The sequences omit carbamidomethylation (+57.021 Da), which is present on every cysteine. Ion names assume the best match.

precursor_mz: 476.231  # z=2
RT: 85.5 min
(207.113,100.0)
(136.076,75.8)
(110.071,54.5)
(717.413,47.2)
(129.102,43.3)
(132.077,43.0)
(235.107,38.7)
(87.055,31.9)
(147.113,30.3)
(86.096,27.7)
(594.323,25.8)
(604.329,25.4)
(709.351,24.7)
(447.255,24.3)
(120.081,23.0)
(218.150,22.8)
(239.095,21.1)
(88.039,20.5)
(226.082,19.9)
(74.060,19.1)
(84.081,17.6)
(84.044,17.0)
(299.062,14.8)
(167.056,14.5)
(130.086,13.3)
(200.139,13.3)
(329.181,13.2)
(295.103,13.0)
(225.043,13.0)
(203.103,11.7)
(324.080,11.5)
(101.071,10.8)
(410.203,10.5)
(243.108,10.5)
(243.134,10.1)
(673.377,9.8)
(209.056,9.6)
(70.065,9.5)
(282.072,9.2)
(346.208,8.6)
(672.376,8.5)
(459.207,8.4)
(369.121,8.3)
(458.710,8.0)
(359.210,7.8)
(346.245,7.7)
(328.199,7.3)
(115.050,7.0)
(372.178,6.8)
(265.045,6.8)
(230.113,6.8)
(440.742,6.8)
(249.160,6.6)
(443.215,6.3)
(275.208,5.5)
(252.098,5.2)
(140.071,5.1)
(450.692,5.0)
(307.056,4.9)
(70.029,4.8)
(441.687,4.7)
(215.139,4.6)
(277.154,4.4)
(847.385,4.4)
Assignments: 147.11 [y1 +K], 218.15 [y2 +A], 346.21 [y3 +Q], 447.26 [y4 +T], 594.32 [y5 +F], 709.35 [y6 +D], 243.11 [b2 +NQ], 129.10 [y1-H2O], 130.09 [y1-NH3], 200.14 [y2-H2O], 328.20 [y3-H2O], 329.18 [y3-NH3], 410.20 [y7-H2O++], 226.08 [b2-NH3], 87.06 [a1], 74.06 [T immonium], 84.04 [Q-NH3 immonium], 84.08 [K-NH3 immonium], 88.04 [D immonium], 101.07 [Q immonium], 120.08 [F immonium]
Candidate: NQDFTQAK
Match probability: 99%
Modified residues: none
Molecular formula: C40H62N12O15
Explained intensity: 37%
Protein match: Beta-lactamase (hcpA, A0A7K1NYB9)
Position in protein: 42-49
Measured neutral mass: 950.447 Da
Order not shown by the fragments: N1-Q2

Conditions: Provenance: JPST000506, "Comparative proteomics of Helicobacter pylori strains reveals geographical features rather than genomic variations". The study profiles the whole proteomes of 7 Helicobacter pylori strains by LC-MS/MS. It searches the data against a non-redundant tryptic peptide database built from 52 sequenced H. pylori genomes, so that strains without a sequenced genome can also be analysed. Strains are clustered by proteome profile and compared with genome-based clustering, and phosphorylation sites are identified. Recorded for this sample: organism: Helicobacter pylori. Cleavage enzyme: trypsin.